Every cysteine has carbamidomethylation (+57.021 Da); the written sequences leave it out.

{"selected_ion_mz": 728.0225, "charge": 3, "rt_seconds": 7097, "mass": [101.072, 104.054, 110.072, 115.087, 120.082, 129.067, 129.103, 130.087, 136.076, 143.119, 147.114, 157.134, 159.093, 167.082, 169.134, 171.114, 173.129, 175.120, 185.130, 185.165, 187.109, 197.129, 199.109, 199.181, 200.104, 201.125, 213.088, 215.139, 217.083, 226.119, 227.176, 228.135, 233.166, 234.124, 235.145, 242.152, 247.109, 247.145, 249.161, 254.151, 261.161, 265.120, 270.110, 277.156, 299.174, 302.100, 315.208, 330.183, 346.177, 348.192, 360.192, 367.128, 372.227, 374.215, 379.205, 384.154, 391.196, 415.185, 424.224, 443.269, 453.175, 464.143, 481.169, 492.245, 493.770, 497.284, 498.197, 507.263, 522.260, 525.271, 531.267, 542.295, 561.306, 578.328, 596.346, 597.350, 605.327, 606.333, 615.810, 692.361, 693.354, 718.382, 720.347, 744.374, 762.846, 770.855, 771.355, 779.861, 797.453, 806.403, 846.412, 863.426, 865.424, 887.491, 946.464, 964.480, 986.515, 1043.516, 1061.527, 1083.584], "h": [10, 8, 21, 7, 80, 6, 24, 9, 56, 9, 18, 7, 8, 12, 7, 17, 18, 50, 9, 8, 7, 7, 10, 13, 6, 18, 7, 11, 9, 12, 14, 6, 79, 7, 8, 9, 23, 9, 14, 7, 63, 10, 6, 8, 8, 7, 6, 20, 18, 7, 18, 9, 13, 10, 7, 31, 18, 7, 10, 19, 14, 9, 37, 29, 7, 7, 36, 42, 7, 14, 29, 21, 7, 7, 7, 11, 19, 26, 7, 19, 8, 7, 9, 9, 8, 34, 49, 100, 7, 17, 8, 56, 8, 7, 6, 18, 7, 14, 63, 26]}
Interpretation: FLYTVPN[+0.9840]GNNPTGNSLTSER
Posterior probability: 0.70
Next best: FLYTVPNGNN[+0.9840]PTGNSLTSER, 0.15; FLYTVPNGN[+0.9840]NPTGNSLTSER, 0.10
The peaks do not settle the modification site.
Assignments for the leading candidate:
- 120.082: imm F
- 136.076: imm Y
- 169.134: VP-28 internal
- 171.114: PT-28 internal
- 173.129: TV-28 internal
- 175.120: y_1
- 197.129: VP internal
- 199.109: PT internal
- 201.125: TV internal
- 213.088: PN[+0.9840] internal
- 215.139: LT internal
- 217.083: SE internal
- 233.166: a_2
- 247.109: YT-18 internal
- 249.161: LY-28 internal
- 261.161: b_2
- 265.120: YT internal
- 270.110: PN[+0.9840]G internal
- 277.156: LY internal
- 384.154: PN[+0.9840]GN internal
- 391.196: y_3
- 424.224: b_3
- 492.245: y_4
- 498.197: PN[+0.9840]GNN internal
- 507.263: b_4-18
- 522.260: y_10-18(2+)
- 525.271: b_4
- 531.267: y_10(2+)
- 605.327: y_5
- 606.333: b_5-18
- 692.361: y_6
- 770.855: y_15-18(2+)
- 771.355: y_15-17(2+)
- 779.861: y_15(2+)
- 806.403: y_7
- 863.426: y_8
- 946.464: y_9-18
- 964.480: y_9
- 1043.516: y_10-18
- 1061.527: y_10

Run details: Source species: Homo sapiens. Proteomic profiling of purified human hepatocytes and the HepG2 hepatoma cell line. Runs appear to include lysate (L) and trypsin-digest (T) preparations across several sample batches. Experimental condition: method: Q Exactive, LC-MS/MS. The proteins had been digested by trypsin. Precursors were fragmented using HCD.